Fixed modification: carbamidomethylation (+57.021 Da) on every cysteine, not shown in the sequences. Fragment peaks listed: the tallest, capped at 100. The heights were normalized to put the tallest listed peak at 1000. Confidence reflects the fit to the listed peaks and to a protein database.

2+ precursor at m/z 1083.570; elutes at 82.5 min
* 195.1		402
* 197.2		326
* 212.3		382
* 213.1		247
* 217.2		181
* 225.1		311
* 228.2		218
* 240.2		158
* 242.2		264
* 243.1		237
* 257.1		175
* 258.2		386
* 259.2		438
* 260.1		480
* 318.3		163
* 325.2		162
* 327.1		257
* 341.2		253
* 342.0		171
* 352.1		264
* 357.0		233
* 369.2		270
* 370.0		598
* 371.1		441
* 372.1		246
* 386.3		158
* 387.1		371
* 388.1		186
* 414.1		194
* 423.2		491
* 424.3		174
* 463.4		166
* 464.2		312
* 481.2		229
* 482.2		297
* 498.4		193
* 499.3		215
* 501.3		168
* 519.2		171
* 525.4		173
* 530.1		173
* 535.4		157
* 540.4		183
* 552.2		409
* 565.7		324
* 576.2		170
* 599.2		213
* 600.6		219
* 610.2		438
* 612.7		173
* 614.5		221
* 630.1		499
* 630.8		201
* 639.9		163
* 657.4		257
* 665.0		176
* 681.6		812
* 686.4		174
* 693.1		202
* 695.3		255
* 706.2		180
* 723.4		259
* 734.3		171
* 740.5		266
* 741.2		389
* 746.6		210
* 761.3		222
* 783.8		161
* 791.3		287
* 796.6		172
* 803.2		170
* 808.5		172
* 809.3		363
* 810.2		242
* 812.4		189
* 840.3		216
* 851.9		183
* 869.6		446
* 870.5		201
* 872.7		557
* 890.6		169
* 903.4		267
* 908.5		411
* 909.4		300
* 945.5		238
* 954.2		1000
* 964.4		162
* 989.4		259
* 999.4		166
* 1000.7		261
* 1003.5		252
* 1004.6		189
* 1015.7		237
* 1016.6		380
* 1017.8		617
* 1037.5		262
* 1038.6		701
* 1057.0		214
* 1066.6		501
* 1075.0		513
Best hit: KLQQELEFLEVQEEYIK
Match confidence: 0.99
Mods: none
Protein's organism: Mus musculus
Order not fixed by the main ion series: K1-L2, E5-L6, Q12-E13, I16-K17
Peaks accounted for: {"b2-NH3+": 225.1, "b2+": 242.2, "y2+": 260.1, "b3-H2O+": 352.1, "b3+": 370.0, "y3+": 423.2, "y3+ 13C": 424.3, "b4-NH3+": 481.2, "b4+": 498.4, "y4+": 552.2, "a5+": 599.2, "b5-NH3+": 610.2, "b6-NH3+": 723.4, "b6+": 740.5, "y6-H2O+": 791.3, "y6+": 809.3, "y6+ 13C": 810.2, "b7+": 869.6, "b7+ 13C": 870.5, "y7+": 908.5, "y7+ 13C": 909.4, "b8-NH3+": 999.4, "b8+": 1016.6, "y8+": 1037.5}

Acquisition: Sample source (organism): Mus musculus. The study asks which proteins the TP53 target E3 ubiquitin ligase RNF144B controls during suppression of transformation. Oncogene-expressing (E1A and HRas G12V) mouse embryonic fibroblasts carrying a control shRNA against Renilla luciferase or an shRNA against Rnf144b were compared by label-free steady-state proteomics in three biological replicates each. Sample conditions: material: oncogene-expressing (E1A, HRas G12V) mouse embryonic fibroblasts; genotype: Rnf144b knockdown (shRNA); medium: DMEM with 10% FBS. The enzyme used for digestion was trypsin. Data were collected with HCD fragmentation on Orbitrap Eclipse. Fragment tolerance: 0.5 m/z.